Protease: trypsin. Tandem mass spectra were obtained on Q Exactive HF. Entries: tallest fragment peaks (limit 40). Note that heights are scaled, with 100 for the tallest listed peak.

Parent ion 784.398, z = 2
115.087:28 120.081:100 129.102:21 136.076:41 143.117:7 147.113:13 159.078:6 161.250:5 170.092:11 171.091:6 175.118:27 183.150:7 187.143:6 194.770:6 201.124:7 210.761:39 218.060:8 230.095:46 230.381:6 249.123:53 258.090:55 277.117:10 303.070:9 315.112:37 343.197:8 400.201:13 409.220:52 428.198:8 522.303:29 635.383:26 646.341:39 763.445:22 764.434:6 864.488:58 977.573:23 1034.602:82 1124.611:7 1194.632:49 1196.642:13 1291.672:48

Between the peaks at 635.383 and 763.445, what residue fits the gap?
The difference is 128.062, which corresponds to glutamine (Q), residue mass 128.059.

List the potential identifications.
FEPC(+57.02)GLTQLISFR
Probability: 99%

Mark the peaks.
120.081 (F immonium), 175.118 (y1), 201.124 (internal-IS), 218.060 (internal-C(+57.02)G), 230.095 (internal-PC(+57.02)-CO), 249.123 (a2), 258.090 (internal-PC(+57.02)), 277.117 (b2), 315.112 (internal-PC(+57.02)G), 343.197 (internal-LTQ), 409.220 (y3), 428.198 (internal-PC(+57.02)GL), 522.303 (y4), 635.383 (y5), 646.341 (y11++), 763.445 (y6), 864.488 (y7), 977.573 (y8), 1034.602 (y9), 1194.632 (y10), 1291.672 (y11)

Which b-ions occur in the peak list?
b2.

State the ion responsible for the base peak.
The m/z 120.081 peak is F immonium, meaning the immonium ion of phenylalanine.